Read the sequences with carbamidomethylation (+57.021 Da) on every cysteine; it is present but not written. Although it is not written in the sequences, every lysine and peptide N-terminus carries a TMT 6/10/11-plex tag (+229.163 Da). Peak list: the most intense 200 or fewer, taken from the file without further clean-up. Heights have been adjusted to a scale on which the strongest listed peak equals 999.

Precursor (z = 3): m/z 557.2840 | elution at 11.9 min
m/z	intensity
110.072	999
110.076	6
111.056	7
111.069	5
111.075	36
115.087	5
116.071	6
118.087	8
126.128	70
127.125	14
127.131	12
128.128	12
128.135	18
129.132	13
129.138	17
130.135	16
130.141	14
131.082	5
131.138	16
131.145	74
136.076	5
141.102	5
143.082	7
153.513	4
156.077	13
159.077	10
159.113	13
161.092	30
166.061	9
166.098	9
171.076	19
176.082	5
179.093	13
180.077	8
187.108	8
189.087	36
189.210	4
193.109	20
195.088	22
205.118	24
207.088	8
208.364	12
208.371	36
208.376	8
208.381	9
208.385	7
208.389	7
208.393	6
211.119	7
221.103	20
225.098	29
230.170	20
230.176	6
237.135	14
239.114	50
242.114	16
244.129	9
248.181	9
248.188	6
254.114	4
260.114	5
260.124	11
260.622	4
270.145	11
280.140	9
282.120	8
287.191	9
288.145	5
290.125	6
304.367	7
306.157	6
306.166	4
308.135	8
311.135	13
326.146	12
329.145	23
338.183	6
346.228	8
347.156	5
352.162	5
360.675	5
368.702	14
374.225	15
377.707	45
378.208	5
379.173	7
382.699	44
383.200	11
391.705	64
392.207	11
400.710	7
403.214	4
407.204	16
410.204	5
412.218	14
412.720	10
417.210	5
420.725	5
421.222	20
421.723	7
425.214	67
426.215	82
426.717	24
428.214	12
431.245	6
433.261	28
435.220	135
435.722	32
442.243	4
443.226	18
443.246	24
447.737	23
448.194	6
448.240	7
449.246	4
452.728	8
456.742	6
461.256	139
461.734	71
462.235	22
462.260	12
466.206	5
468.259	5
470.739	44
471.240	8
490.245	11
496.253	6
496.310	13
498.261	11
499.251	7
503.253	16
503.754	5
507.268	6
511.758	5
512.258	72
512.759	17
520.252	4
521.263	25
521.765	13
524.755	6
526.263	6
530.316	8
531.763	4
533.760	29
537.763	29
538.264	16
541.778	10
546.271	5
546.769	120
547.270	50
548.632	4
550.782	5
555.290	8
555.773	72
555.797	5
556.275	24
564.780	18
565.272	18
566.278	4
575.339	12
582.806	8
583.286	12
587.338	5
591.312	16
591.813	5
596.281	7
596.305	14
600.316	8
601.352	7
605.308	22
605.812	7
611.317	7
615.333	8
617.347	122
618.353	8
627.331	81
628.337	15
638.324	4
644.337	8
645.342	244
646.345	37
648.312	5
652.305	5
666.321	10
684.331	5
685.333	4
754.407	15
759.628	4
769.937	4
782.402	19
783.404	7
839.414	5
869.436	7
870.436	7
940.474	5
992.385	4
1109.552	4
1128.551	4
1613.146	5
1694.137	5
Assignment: GSSPSHSATSVHTSV (0.99)
Modified residues: only the fixed ones; Molecular formula: C66[13C]4H113N20[15N]O26; Calculated monoisotopic mass: 1668.8270 Da; Precursor mass error: +1.9 ppm; Matched intensity: 70%; Bonds covered: 13 of 14; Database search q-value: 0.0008; From protein: Phosphatidylinositol-3-phosphate phosphatase MTMR1 (MTMR1, Q13613); Protein positions: 651-665; Protein's organism: Homo sapiens; Neutral mass: 1668.830 Da
Peak identities: 118.087 y1, 205.118 y2, 306.166 y3, 443.226 y4, 287.191 b1, 374.225 b2, 461.256 b3, 645.342 b5, 782.402 b6, 391.705 b6^2+, 869.436 b7, 435.220 b7^2+, 940.474 b8, 470.739 b8^2+, 521.263 b9^2+, 1128.551 b10, 564.780 b10^2+, 187.108 y2-H2O, 425.214 y4-H2O, 611.317 y6-H2O, 443.246 b3-H2O, 627.331 b5-H2O, 382.699 b6-H2O^2+, 426.215 b7-H2O^2+, 461.734 b8-H2O^2+, 512.258 b9-H2O^2+, 346.228 a2, 433.261 a3, 617.347 a5, 754.407 a6, 131.082 internal-SA-CO, 159.077 internal-SA, 161.092 internal-TS-CO, 171.076 internal-TS-H2O, 189.087 internal-TS, 207.088 internal-SH-H2O, 211.119 internal-HT-CO, 221.103 internal-HT-H2O, 225.098 internal-SH, 237.135 internal-VH, 239.114 internal-HT, 242.114 internal-SAT-H2O, 260.124 internal-SAT, 308.135 internal-HTS-H2O, 326.146 internal-HTS, 338.183 internal-VHT, 347.156 internal-SATS, 110.072 immonium H, 230.170 cleaved tag, 126.128 reporter ion, 127.125 reporter ion, 127.131 reporter ion, 128.128 reporter ion, 128.135 reporter ion, 129.132 reporter ion, 129.138 reporter ion, 130.135 reporter ion, 130.141 reporter ion, 131.138 reporter ion, 131.145 reporter ion, 383.200 b6-H2O^2+ isotope, 392.207 b6^2+ isotope, 426.717 b7-H2O^2+ isotope, 435.722 b7^2+ isotope, 462.235 b8-H2O^2+ isotope, 462.260 b3 isotope, 471.240 b8^2+ isotope, 512.759 b9-H2O^2+ isotope, 521.765 b9^2+ isotope, 618.353 a5 isotope, 628.337 b5-H2O isotope, 646.345 b5 isotope, 783.404 b6 isotope, 870.436 b7 isotope

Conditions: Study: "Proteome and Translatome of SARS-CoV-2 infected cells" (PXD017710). Taxonomy: Homo sapiens. Sample conditions: run type: fraction series; material: cells; fraction: 8. Cleavage enzyme: trypsin. The mass spectrometer used was Q Exactive HF, with HCD as the fragmentation method.